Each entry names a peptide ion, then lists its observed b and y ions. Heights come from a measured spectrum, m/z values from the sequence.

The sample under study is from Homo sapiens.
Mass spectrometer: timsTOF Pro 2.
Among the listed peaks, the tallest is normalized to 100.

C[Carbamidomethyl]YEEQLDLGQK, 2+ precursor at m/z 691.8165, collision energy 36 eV
(324.10,56) <b(2)>
(445.28,32) <y(4)>
(453.14,56) <b(3)>
(560.30,100) <y(5)>
(673.39,49) <y(6)>
(710.24,33) <b(5)>
(801.45,32) <y(7)>
(930.49,38) <y(8)>
(1059.53,35) <y(9)>

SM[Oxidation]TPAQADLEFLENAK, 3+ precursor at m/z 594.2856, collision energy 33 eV
(332.19,55) <y(3)>
(433.18,46) <b(4)>
(461.24,6) <y(4)>
(504.21,58) <b(5)>
(539.77,100) <y(9) 2+>
(574.32,88) <y(5)>
(632.27,62) <b(6)>
(703.31,65) <b(7)>
(721.39,47) <y(6)>
(818.33,31) <b(8)>
(850.43,55) <y(7)>
(963.51,52) <y(8)>
(1149.58,22) <y(10)>

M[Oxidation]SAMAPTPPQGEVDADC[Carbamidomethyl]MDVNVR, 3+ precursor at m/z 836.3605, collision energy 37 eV
(437.15,79) <b(4)>
(487.30,55) <y(4)>
(540.23,76) <y(9) 2+>
(597.75,77) <y(10) 2+>
(602.33,49) <y(5)>
(706.29,18) <b(7)>
(733.37,46) <y(6)>
(893.40,51) <y(7)>
(900.40,44) <b(9)>
(901.40,77) <y(16) 2+>
(1008.42,65) <y(8)>
(1035.96,100) <y(19) 2+>
(1194.49,69) <y(10)>

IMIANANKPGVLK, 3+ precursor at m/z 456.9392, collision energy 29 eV
(245.13,27) <b(2)>
(260.20,76) <y(2)>
(470.78,5) <y(9) 2+>
(505.78,62) <b(10) 2+>
(506.30,100) <y(10) 2+>
(513.34,73) <y(5)>
(555.31,41) <b(11) 2+>
(562.84,58) <y(11) 2+>
(641.43,36) <y(6)>
(755.48,50) <y(7)>
(826.51,48) <y(8)>
(940.56,51) <y(9)>
(1011.59,48) <y(10)>
(1109.61,38) <b(11)>

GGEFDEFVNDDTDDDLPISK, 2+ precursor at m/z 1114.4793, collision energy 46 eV
(444.28,100) <y(4)>
(635.23,92) <b(6)>
(782.30,98) <b(7)>
(1347.59,76) <y(12)>
(1446.66,69) <y(13)>

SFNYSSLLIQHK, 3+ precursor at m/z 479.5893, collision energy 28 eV
(235.11,57) <b(2)>
(349.15,42) <b(3)>
(412.23,37) <y(3)>
(419.76,80) <y(7) 2+>
(512.21,22) <b(4)>
(525.31,78) <y(4)>
(544.81,61) <y(9) 2+>
(601.83,100) <y(10) 2+>
(638.40,65) <y(5)>
(751.48,36) <y(6)>
(838.51,33) <y(7)>
(925.55,47) <y(8)>

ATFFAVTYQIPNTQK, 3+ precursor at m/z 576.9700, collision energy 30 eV
(490.26,60) <y(4)>
(587.31,100) <y(5)>
(700.40,39) <y(6)>
(738.38,13) <b(7)>
(828.46,56) <y(7)>
(1092.57,24) <y(9)>

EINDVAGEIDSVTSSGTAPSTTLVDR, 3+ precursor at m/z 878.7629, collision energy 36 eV
(389.21,50) <y(3)>
(444.74,53) <y(8) 2+>
(472.20,42) <b(4)>
(502.30,24) <y(4)>
(559.30,54) <y(11) 2+>
(571.27,53) <b(5)>
(603.35,64) <y(5)>
(642.31,25) <b(6)>
(696.85,40) <y(14) 2+>
(791.43,38) <y(7)>
(828.37,42) <b(8)>
(888.48,100) <y(8)>
(959.52,41) <y(9)>
(996.99,37) <y(20) 2+>
(1032.51,43) <y(21) 2+>
(1060.56,34) <y(10)>
(1117.58,26) <y(11)>
(1143.52,28) <b(11)>